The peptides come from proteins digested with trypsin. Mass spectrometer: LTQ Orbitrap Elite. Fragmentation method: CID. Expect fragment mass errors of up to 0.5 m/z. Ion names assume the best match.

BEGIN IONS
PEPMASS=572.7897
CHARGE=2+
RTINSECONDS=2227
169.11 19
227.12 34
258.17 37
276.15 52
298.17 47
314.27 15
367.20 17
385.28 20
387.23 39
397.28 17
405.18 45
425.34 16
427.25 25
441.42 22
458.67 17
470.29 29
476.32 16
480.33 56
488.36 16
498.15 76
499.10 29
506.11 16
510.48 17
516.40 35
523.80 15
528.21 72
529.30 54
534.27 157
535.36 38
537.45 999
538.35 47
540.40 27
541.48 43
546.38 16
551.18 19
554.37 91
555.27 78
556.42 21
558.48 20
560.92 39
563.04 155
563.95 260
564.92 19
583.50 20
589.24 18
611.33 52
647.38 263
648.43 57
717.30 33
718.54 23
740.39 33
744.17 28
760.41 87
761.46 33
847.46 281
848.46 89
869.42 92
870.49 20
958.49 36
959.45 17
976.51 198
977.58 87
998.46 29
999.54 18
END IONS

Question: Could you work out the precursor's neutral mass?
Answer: It is 1143.565 Da, since (m/z − 1.00728) × 2 gives that value.

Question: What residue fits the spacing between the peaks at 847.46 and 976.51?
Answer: The residue matching the gap of 129.05 is glutamate (E), residue mass 129.04.

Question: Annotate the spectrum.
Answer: 276.15 (y2+ +EK), 405.18 (y3+ +E), 534.27 (y4+ +E), 647.38 (y5+ +I), 760.41 (y6+ +L), 847.46 (y7+ +S), 976.51 (y8+ +E), 537.45 (y9++ +P), 298.17 (b3+ +APE), 385.28 (b4+ +S), 498.15 (b5+ +L), 611.33 (b6+ +I), 740.39 (b7+ +E), 869.42 (b8+ +E), 998.46 (b9+ +E), 258.17 (y2-H2O+), 387.23 (y3-H2O+), 958.49 (y8-H2O+), 480.33 (b5-H2O+), 470.29 (a5+), 563.95 (p-H2O++), 499.10 (b5+ isotope), 535.36 (y4+ isotope), 648.43 (y5+ isotope), 761.46 (y6+ isotope), 848.46 (y7+ isotope), 870.49 (b8+ isotope), 977.58 (y8+ isotope), 999.54 (b9+ isotope)

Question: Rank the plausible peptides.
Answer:
* APESLIEEEK	firm, 99%

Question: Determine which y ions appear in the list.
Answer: y2, y3, y4, y5, y6, y7, y8 and y9.